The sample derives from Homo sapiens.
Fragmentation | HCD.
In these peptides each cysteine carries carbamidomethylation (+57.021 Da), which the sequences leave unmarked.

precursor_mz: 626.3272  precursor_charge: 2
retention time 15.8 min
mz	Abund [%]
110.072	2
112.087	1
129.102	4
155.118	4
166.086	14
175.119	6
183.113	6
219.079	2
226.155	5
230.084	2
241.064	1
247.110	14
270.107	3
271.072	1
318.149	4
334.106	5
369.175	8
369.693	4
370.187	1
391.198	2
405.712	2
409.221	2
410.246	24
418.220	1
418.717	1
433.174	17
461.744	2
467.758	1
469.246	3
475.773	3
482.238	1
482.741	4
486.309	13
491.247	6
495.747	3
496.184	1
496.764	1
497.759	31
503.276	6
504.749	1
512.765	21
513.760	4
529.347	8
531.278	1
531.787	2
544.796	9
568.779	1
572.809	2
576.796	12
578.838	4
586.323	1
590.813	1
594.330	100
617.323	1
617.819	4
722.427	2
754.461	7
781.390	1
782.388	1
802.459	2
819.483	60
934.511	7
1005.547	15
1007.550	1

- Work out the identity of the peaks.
  175.119 y1+, 409.221 y3+, 594.330 y5+, 722.427 y6+, 819.483 y7+, 410.246 y7++, 934.511 y8+, 467.758 y8++, 1005.547 y9+, 503.276 y9++, 576.796 y10++, 247.110 b2+, 318.149 b3+, 433.174 b4+, 802.459 y7-NH3+, 544.796 y10-CH4SO++, 183.113 b2-CH4SO+, 369.175 b4-CH4SO+, 617.323 precursor-H2O++, 617.819 precursor-NH3++, 219.079 internal-M(+15.99)A, 226.155 internal-PK, 334.106 internal-M(+15.99)AD, 112.087 immonium R-NH3

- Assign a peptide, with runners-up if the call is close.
  VM(+15.99)ADPKGKAYR
Assignment confidence: 99%
Alternatives: none found

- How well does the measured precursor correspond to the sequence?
  The error is -3.4 ppm relative to the theoretical m/z of 626.3293.

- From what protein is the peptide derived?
  Distal membrane-arm assembly complex protein 1 (DMAC1, Q96GE9), residues 104 to 114.

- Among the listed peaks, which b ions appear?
  b2, b3 and b4.

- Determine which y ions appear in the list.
  y1, y3, y5, y6, y7, y8, y9 and y10.